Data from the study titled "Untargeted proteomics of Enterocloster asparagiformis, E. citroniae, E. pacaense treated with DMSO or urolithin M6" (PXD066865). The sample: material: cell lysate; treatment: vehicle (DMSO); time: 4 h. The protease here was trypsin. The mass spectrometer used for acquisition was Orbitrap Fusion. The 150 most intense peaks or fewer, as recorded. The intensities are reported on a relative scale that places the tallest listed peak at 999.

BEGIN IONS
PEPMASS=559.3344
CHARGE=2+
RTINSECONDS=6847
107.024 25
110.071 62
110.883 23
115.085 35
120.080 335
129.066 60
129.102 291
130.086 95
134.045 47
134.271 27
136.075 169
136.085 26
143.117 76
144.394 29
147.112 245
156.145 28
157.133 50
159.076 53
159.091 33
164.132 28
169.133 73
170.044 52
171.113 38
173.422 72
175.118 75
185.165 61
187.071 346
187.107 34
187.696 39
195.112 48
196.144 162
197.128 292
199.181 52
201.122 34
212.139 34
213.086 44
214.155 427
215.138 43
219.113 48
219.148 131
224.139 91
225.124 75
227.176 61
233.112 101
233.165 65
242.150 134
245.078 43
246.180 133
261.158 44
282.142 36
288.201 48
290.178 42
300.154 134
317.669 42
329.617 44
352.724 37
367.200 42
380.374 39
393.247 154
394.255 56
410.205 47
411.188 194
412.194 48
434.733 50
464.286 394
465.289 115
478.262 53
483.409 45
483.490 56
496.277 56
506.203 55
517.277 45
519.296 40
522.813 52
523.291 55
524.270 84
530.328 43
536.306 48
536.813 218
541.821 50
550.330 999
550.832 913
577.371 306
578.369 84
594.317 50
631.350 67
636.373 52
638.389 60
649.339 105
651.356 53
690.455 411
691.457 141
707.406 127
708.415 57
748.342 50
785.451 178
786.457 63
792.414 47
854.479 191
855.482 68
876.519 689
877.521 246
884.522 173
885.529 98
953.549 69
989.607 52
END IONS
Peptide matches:
1. QIGELIAFVK (0.99)
Modifications: none
Formula: C53H88N12O14
Calculated monoisotopic mass: 1116.6543 Da
Error: -0.0 ppm
Intensity explained: 66%
Cleavages seen: 8 of 9
Protein match: Aluminum resistance protein (CLOSTASPAR_06087, C0D9Y7)
Location: 195-204
Species: [Clostridium] asparagiforme
Observed mass: 1116.654 Da
Assigned peaks:
Imm-F	120.080
y1-H2O	129.102
y1-NH3	130.086
internal IG-CO	143.117
y1	147.112
internal GE-CO	159.076
internal IG	171.113
internal GE	187.071
internal LI-CO	199.181
a2	214.155
internal AF	219.113
b2-H2O	224.139
b2-NH3	225.124
internal LI	227.176
b2	242.150
y2	246.180
b3-NH3	282.142
internal IGE	300.154
y3	393.247
b4-H2O	410.205
b4-NH3	411.188
b4-NH3 isotope	412.194
y4	464.286
y4 isotope	465.289
b5-H2O	523.291
b5-NH3	524.270
parent-H2O 2+	550.330
parent-H2O 2+ isotope	550.832
y5	577.371
y5 isotope	578.369
b6-H2O	636.373
y6	690.455
y6 isotope	691.457
b7-H2O	707.406
b7-H2O isotope	708.415
b8-H2O	854.479
b8-H2O isotope	855.482
y8	876.519
y8 isotope	877.521
b9-H2O	953.549
y9	989.607